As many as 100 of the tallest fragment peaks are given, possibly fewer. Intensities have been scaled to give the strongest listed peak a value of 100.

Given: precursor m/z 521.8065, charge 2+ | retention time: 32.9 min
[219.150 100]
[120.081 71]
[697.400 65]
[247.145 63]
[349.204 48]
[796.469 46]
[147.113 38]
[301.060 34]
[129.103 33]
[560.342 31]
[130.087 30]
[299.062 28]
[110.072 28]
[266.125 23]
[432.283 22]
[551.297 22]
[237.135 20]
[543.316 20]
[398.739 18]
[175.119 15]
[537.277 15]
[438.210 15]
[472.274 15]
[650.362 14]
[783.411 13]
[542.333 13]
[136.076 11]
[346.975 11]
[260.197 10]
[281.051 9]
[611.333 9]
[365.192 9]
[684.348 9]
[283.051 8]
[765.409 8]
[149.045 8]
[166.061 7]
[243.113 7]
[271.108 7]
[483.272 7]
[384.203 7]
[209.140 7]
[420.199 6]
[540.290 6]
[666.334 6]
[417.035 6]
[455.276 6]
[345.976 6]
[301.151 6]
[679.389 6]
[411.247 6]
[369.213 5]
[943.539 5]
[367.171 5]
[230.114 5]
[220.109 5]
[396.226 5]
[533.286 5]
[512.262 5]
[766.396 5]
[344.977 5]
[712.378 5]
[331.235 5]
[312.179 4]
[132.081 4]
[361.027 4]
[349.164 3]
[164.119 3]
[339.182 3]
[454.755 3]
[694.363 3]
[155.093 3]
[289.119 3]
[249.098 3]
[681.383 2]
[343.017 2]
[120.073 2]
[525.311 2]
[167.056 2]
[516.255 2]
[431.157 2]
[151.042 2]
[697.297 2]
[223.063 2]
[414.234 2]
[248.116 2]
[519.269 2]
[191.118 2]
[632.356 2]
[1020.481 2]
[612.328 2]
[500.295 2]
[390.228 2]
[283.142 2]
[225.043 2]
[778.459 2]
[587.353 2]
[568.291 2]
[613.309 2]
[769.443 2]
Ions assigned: 147.113 = y1+ +K, 260.197 = y2+ +I, 331.235 = y3+ +A, 432.283 = y4+ +T, 560.342 = y5+ +Q, 697.400 = y6+ +H, 349.204 = y6++, 796.469 = y7+ +V, 398.739 = y7++, 943.539 = y8+ +F, 472.274 = y8++, 247.145 = b2+ +VF, 483.272 = b4+ +VH, 611.333 = b5+ +Q, 712.378 = b6+ +T, 783.411 = b7+ +A, 129.103 = y1-H2O+, 130.087 = y1-NH3+, 542.333 = y5-H2O+, 543.316 = y5-NH3+, 679.389 = y6-H2O+, 778.459 = y7-H2O+, 390.228 = y7-NH3++, 694.363 = b6-H2O+, 765.409 = b7-H2O+, 766.396 = b7-NH3+, 219.150 = a2+, 455.276 = a4+, 209.140 = int(VH-CO), 230.114 = int(QT), 237.135 = int(VH), 266.125 = int(HQ), 283.142 = int(QTA-H2O), 301.151 = int(QTA), 349.164 = int(HQT-H2O), 365.192 = int(VHQ), 367.171 = int(HQT), 384.203 = int(FVH), 414.234 = int(QTAI), 438.210 = int(HQTA), 512.262 = int(FVHQ), 110.072 = imm. H, 120.081 = imm. F
Best candidate: VFVHQTAIK (confidence 0.99)
Modified residues: none; Molecular formula: C49H79N13O12; Matched intensity: 71%; Observed mass: 1041.598 Da

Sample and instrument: Species of origin: Homo sapiens. Fragmentation: HCD.